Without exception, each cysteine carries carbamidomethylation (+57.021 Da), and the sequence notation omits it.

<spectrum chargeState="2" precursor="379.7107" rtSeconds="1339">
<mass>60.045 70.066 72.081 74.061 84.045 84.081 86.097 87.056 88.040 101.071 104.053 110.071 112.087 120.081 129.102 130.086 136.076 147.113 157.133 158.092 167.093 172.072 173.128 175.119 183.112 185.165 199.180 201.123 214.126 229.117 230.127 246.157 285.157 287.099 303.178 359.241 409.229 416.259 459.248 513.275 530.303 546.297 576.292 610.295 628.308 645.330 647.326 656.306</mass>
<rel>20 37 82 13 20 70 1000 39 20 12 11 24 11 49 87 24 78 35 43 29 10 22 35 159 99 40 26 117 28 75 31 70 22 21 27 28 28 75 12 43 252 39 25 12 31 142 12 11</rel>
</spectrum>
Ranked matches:
- LDNGLAR [almost certain, 99%]
Modified residues: none | Theoretical neutral mass: 757.4083 Da | Precursor mass error: -1.8 ppm | Bonds covered: 6 of 6 | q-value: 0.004 | Specificity: one end was not made by the enzyme
Assigned peaks: 175.12 [y1], 246.16 [y2], 359.24 [y3], 416.26 [y4], 530.30 [y5], 645.33 [y6], 229.12 [b2], 513.28 [b5], 158.09 [y1-NH3], 628.31 [y6-NH3], 201.12 [a2], 172.07 [int. NG], 285.16 [int. NGL], 287.10 [int. DNG], 86.10 [immonium L/I], 87.06 [immonium N], 88.04 [immonium D], 112.09 [immonium R-NH3]

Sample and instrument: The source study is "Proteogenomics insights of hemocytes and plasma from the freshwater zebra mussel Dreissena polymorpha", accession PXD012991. Biological source: Dreissena polymorpha. The digesting enzyme was trypsin. Analysis was carried out on Q Exactive.